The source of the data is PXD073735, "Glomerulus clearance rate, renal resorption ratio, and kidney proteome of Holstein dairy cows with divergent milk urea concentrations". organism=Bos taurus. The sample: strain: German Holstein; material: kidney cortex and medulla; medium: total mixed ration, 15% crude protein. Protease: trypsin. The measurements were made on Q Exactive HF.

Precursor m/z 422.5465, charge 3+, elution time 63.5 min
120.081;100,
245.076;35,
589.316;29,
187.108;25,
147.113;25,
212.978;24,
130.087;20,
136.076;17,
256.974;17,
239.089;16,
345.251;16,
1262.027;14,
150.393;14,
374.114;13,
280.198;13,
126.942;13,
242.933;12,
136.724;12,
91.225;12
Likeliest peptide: SVDEVFDEVVK
ID confidence: 90%
Other contenders: n/a
Elemental formula: C56H88N12O21 | Calculated monoisotopic mass: 1264.6187 Da | Explained intensity: 59% | Source protein: UMP-CMP kinase (CMPK1, Q2KIW9) | Precursor neutral mass: 1264.618 Da
Fragment ions: 120.081 is immonium F | 130.087 is y1-NH3 | 147.113 is y1 | 187.108 is b2 | 245.076 is int(DE) | 345.251 is y3 | 589.316 is y5